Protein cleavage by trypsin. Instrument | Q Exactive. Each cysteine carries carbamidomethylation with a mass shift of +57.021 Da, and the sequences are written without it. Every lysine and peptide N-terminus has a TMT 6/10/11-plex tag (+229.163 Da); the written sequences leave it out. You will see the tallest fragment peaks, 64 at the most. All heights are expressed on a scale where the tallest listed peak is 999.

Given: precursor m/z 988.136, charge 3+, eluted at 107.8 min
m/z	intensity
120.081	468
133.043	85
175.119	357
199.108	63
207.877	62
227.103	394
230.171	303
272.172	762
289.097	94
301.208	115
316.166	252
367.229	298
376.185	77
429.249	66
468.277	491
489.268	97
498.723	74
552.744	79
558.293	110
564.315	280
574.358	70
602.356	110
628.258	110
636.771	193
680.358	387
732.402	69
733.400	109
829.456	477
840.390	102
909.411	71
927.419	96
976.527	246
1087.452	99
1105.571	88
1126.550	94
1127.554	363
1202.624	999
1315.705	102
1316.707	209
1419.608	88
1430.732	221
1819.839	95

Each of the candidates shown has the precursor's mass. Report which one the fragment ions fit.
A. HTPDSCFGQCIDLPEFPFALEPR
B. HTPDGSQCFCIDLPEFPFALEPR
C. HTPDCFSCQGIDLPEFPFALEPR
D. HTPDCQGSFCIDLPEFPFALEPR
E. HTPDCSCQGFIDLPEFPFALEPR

E, peptide HTPDCSCQGFIDLPEFPFALEPR. b and y ions that find a matching peak: 14 for A, 13 for B, 14 for C, 14 for D and 17 for E.

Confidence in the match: secure
Fragment annotation: 120.081 (imm. F); 133.043 (imm. C(cam)); 175.119 (y(1)); 199.108 (int. TP); 227.103 (int. PE); 230.171 (intact tag); 272.172 (y(2)); 289.097 (int. CQ); 316.166 (int. PFA); 367.229 (b(1)); 376.185 (int. FID); 429.249 (int. PFAL); 468.277 (b(2)); 558.293 (int. PFALE); 628.258 (b(9)-17^2); 636.771 (b(9)^2); 680.358 (b(4)); 732.402 (y(6)); 829.456 (y(7)); 840.390 (b(5)); 909.411 (b(6)-18); 927.419 (b(6)); 976.527 (y(8)); 1087.452 (b(7)); 1105.571 (y(9)); 1202.624 (y(10)); 1315.705 (y(11)); 1419.608 (b(10)); 1430.732 (y(12))